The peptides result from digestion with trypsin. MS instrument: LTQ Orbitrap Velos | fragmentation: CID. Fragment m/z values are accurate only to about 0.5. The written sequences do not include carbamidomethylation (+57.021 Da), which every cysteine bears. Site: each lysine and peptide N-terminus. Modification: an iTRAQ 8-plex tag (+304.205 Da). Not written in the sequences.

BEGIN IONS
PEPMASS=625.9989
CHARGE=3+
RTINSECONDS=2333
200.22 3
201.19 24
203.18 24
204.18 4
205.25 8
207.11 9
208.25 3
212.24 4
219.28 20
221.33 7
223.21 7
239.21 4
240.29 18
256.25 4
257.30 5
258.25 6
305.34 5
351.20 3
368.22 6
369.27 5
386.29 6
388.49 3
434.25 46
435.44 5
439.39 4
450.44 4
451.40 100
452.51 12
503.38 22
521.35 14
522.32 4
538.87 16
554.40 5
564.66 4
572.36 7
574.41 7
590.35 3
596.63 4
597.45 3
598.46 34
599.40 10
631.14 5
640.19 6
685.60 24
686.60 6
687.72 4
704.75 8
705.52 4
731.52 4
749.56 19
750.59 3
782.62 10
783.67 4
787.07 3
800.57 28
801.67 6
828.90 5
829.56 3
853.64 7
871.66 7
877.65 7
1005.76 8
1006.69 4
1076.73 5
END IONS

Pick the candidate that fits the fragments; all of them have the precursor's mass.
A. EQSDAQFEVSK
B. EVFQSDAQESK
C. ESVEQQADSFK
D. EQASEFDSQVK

C

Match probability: 0.99
Fragment ions:
434.25 b(1)
435.44 b(1) isotope
439.39 b(5)^2+
451.40 y(1)
452.51 y(1) isotope
503.38 b(6)^2+ or b(2)-18
521.35 b(2)
522.32 b(2) isotope
538.87 b(7)^2+
564.66 y(7)^2+
598.46 y(2)
599.40 y(2) isotope
685.60 y(3)
686.60 y(3) isotope
731.52 b(4)-18
749.56 b(4)
750.59 b(4) isotope
782.62 y(4)-18
783.67 y(4)-18 isotope
800.57 y(4)
801.67 y(4) isotope
871.66 y(5)
877.65 b(5)
1005.76 b(6)
1006.69 b(6) isotope
1076.73 b(7)